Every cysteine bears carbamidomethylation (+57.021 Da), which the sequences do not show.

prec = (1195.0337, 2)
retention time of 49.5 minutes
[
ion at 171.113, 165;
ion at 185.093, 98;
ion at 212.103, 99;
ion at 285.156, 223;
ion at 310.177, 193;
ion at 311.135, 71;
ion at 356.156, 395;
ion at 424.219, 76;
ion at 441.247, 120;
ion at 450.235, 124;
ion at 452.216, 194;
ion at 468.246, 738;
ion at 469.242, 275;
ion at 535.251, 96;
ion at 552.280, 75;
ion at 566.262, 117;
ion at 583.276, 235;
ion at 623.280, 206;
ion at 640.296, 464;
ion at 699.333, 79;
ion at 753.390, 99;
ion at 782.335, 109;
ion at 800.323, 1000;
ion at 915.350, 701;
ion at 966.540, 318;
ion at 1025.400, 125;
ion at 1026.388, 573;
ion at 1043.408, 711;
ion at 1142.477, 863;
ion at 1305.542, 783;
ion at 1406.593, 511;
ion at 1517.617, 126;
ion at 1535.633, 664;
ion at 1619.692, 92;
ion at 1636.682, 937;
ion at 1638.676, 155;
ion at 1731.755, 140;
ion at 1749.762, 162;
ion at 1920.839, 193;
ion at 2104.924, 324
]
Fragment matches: 171.113 -> b2 | 185.093 -> internal PS | 212.103 -> internal NP | 285.156 -> b3 | 310.177 -> y2 | 356.156 -> internal NPSG | 441.247 -> a5 | 450.235 -> y4-18 | 452.216 -> b5-17 | 468.246 -> y4 | 469.242 -> b5 | 583.276 -> y5 | 623.280 -> b7-17 | 753.390 -> b8 | 800.323 -> y7 | 915.350 -> y8 | 1025.400 -> y9-18 | 1026.388 -> y9-17 | 1043.408 -> y9 | 1142.477 -> y10 | 1305.542 -> y11 | 1406.593 -> y12 | 1517.617 -> y13-18 | 1535.633 -> y13 | 1636.682 -> y14 | 1731.755 -> b16-18 | 1749.762 -> b16 | 1920.839 -> y17 | 2104.924 -> y19
Interpretation: VANPSGNLTETYVQDCGDGTYK (confident)
Mass error: -0.5 ppm | Order not fixed by the main ion series: V1-A2, P4-S5, G6-L8, G19-T20, Y21-K22

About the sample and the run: Sample from Ovis aries. The proteins were cleaved with trypsin. Instrument | Q Exactive.